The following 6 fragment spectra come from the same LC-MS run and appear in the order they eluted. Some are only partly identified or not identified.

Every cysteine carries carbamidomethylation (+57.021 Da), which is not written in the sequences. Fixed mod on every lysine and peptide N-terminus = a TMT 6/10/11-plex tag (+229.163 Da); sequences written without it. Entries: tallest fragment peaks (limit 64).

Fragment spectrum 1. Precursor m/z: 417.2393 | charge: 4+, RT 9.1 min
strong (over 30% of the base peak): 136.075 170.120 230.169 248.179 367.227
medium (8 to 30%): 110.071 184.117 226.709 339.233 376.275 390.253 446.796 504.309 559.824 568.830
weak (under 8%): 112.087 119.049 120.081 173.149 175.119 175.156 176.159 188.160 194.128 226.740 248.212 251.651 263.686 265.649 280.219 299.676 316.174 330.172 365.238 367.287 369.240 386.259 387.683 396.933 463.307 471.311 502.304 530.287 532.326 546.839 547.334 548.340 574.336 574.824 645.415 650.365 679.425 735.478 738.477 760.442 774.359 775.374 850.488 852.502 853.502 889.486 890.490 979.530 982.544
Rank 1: no confident match

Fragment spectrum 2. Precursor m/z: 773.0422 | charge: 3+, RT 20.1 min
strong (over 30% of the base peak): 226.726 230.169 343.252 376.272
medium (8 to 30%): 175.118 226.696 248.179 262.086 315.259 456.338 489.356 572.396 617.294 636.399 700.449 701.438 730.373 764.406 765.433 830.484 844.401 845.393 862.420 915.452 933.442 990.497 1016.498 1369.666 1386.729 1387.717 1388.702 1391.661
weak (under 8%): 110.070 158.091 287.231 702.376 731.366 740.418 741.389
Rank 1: no reliable match

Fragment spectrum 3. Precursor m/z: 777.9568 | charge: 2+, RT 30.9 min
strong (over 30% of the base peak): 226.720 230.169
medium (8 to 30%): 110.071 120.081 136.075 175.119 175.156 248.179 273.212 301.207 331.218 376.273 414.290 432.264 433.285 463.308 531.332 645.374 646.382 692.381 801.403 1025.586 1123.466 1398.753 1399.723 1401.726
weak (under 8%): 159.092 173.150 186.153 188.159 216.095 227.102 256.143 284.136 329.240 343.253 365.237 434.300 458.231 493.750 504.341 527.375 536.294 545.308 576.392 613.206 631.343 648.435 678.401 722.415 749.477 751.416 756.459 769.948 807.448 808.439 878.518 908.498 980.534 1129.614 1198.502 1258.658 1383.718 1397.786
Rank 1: VTTFVSLDSK
Confidence in the match: 0.85
Next best: something else (prob. 0.15)
Modifications: only the fixed ones
Precursor error: -5.1 ppm
Ion assignments: 120.08 F immonium; 230.17 whole tag; 329.24 b1; 376.27 y1; 463.31 y2; 531.33 b3; 678.40 b4

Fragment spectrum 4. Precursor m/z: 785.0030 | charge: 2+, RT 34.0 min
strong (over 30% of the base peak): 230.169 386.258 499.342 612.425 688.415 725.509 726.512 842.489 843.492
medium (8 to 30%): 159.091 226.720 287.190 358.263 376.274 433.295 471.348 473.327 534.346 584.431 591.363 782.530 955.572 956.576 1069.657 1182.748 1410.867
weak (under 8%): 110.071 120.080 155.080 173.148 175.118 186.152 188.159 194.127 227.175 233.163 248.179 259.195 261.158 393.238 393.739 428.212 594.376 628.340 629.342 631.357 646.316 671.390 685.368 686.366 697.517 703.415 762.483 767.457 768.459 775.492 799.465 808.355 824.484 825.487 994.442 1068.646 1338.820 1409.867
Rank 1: GVLLVGLPGTGK
Confidence in the match: 0.90
Modifications: only the fixed ones
Precursor error: -9.7 ppm
Ion assignments: 155.08 internal PG; 227.18 internal LL; 230.17 whole tag; 259.20 a1; 287.19 b1; 358.26 a2; 376.27 y1; 386.26 b2; 433.30 y2; 471.35 a3; 499.34 b3; 534.35 y3; 584.43 a4; 591.36 y4; 612.43 b4; 671.39 y5-NH3; 688.42 y5

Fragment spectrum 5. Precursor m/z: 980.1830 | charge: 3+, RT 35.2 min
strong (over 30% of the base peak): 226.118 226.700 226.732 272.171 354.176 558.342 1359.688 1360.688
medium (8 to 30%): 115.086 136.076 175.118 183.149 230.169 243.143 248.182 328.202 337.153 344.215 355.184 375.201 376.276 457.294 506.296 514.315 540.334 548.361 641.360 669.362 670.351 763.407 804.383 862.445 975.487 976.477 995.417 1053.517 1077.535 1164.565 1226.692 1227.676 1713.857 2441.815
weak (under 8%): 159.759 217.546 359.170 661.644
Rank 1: NLTPPPTLYPQQPVSTPDNYTIPR
Confidence in the match: 0.90
Modifications: only the fixed ones
Precursor error: -5.7 ppm
Ion assignments: 136.08 Y immonium; 175.12 y1; 230.17 whole tag; 272.17 y2; 344.22 b1; 354.18 internal PQQ; 355.18 internal PQQ 13C; 457.29 b2; 506.30 internal PPPTL; 540.33 b3-H2O; 558.34 b3; 669.36 internal PPPTLY; 763.41 y6; 975.49 y8; 976.48 y8 13C; 1226.69 b9; 1227.68 b9 13C; 1359.69 y12; 1360.69 y12 13C

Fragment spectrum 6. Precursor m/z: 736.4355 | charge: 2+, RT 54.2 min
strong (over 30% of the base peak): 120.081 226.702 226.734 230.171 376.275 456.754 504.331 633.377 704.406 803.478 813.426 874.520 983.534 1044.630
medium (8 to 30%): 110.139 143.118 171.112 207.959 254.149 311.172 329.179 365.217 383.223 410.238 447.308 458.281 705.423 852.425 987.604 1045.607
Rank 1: unknown

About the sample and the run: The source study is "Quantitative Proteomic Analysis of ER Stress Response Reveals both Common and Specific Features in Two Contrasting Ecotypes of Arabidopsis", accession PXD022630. Material from Arabidopsis thaliana was analysed. Conditions of this sample: material: whole seedlings. The proteins had been digested by trypsin. Spectra were recorded on Q Exactive using HCD fragmentation.